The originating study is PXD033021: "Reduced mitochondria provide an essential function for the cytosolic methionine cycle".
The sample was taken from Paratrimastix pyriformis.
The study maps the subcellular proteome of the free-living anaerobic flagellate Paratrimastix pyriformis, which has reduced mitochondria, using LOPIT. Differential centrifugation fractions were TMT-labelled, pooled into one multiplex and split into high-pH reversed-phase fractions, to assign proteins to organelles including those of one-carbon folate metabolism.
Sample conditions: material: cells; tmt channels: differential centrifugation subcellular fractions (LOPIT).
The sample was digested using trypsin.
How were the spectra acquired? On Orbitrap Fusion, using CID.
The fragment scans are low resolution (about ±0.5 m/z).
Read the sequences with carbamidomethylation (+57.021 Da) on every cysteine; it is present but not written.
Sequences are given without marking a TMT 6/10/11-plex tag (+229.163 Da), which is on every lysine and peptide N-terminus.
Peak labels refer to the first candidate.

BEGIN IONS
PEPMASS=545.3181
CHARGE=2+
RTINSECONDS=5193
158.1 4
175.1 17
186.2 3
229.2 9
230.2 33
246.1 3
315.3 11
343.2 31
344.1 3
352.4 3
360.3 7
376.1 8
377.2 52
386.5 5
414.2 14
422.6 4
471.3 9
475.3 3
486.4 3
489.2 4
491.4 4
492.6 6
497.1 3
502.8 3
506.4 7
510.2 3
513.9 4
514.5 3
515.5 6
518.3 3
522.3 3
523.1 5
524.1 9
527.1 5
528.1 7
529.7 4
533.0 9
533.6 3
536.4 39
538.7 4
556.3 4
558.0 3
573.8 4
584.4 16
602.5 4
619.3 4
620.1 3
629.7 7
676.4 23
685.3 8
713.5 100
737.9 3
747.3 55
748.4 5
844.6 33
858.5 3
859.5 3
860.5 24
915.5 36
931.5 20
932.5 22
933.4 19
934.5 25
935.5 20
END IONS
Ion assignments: 158.1 (y1-NH3); 175.1 (y1); 229.2 (y2-NH3); 246.1 (y2); 315.3 (a1); 343.2 (b1); 360.3 (y3-NH3); 377.2 (y3); 414.2 (b2); 471.3 (b3); 489.2 (y4-NH3); 506.4 (y4); 536.4 (precursor-H2O 2+); 584.4 (b4); 619.3 (y5); 676.4 (y6); 713.5 (b5); 747.3 (y7); 748.4 (y7 M+1); 844.6 (b6); 915.5 (b7)
ID: LAGLEMAR
Estimated probability: 0.99
Other possibilities: none in contention
Molecular formula: C44[13C]4H85N12[15N]O13S | Precursor error: +0.1 ppm | Intensity explained: 60% | Protein match: non-specific serine/threonine protein kinase (PAPYR_9450, A0ABQ8U8A2) | Taxon: Paratrimastix pyriformis